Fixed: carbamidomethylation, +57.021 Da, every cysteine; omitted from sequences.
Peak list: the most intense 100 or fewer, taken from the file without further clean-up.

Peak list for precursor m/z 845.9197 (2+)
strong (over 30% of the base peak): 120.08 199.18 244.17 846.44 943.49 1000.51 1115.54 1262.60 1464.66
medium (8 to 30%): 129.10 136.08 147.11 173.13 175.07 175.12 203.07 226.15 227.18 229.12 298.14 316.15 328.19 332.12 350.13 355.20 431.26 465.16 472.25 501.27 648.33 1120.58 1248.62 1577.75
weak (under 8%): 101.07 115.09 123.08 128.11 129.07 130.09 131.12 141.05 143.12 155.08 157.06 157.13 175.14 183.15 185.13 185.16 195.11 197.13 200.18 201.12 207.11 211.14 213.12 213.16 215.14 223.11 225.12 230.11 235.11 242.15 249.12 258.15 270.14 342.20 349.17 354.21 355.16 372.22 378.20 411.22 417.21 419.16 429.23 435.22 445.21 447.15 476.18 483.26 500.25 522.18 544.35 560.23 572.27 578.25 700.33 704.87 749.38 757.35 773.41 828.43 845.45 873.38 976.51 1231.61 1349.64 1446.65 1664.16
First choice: LLN(deam)SFDGPPTFEQPK
Confidence in the match: high, 99%
Elemental formula: C78H115N17O25; Calculated monoisotopic mass: 1689.8250 Da; Intensity explained: 71%; Backbone bonds with an ion: 13 of 14; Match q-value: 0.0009; Neutral mass: 1689.825 Da; Residues whose order the peaks leave open: none
Matched peaks: [(101.07, "imm Q"), (120.08, "imm F"), (129.10, "y1-H2O"), (130.09, "y1-NH3"), (147.11, "y1"), (155.08, "int GP"), (175.07, "int N(deam)S-CO"), (195.11, "int PP"), (199.18, "a2"), (200.18, "a2 isotope"), (201.12, "int LN(deam)-CO"), (203.07, "int N(deam)S"), (207.11, "int SF-CO"), (226.15, "y2-H2O"), (227.18, "b2"), (229.12, "int LN(deam)"), (235.11, "int SF"), (244.17, "y2"), (249.12, "int TF"), (298.14, "int LN(deam)S-H2O"), (316.15, "int LN(deam)S"), (332.12, "int N(deam)SF-H2O"), (342.20, "b3"), (350.13, "int N(deam)SF"), (354.21, "y3-H2O"), (355.16, "int EQP"), (355.20, "y3-NH3"), (372.22, "y3"), (411.22, "b4-H2O"), (429.23, "b4"), (465.16, "int N(deam)SFD"), (472.25, "y8++"), (483.26, "y4-H2O"), (501.27, "y4"), (572.27, "int PPTFE"), (648.33, "y5"), (700.33, "int PPTFEQ"), (749.38, "y6"), (828.43, "y7-H2O"), (943.49, "y8"), (1000.51, "y9"), (1115.54, "y10"), (1262.60, "y11"), (1349.64, "y12"), (1446.65, "y13-H2O"), (1464.66, "y13"), (1577.75, "y14")]

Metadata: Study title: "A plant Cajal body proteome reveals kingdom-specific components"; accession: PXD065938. Organism: Nicotiana benthamiana. Experimental condition: material: leaf; extract: streptavidin-enriched biotinylated proteins; treatment: biotin labelling; method: Q Exactive HF, top7; pooled peak list. Cleavage enzyme: trypsin. Processing: isotope clusters collapsed and converted to charge 1; other peaks left as measured.